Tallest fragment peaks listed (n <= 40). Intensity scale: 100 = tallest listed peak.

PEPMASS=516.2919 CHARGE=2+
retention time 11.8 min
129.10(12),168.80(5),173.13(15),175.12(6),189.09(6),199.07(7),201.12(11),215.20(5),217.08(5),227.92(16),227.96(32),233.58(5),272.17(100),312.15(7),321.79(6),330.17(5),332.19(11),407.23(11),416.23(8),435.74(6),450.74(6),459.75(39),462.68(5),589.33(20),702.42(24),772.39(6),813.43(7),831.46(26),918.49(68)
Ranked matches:
#1 ISELEKGQK (prob. 98%)
Modified residues: none | Formula: C44H78N12O16 | Monoisotopic mass: 1030.5659 Da | Precursor mass error: +3.3 ppm | Bonds covered: 5 of 8 | Precursor neutral mass: 1030.569 Da | Residues the ladder does not order: E5-K6, G7-K9
Fragment assignments:
ion	m/z
y1-H2O	129.10
a2	173.13
internal SE-CO	189.09
internal SE-H2O	199.07
b2	201.12
internal SE	217.08
b3-H2O	312.15
b3	330.17
y3	332.19
y7-H2O++	407.23
y7++	416.23
y8-H2O++	450.74
y8++	459.75
y5	589.33
y6	702.42
y7	831.46
y8	918.49

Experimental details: The study's record names Mus musculus and Heterocephalus glaber. The study asks how naked mole-rat hearts handle glycogen under anoxia and whether amylase protein is present in naked mole-rat and mouse organs. Heart, liver and brain homogenates from both species were separated by SDS-PAGE, and bands in the expected amylase size ranges were excised and analysed by proteomics to verify amylase. Sample conditions: extract: in-gel tryptic digest. Enzyme used for proteolysis: trypsin. The peptide ions were fragmented by HCD; the mass spectrometer was Orbitrap Exploris 480.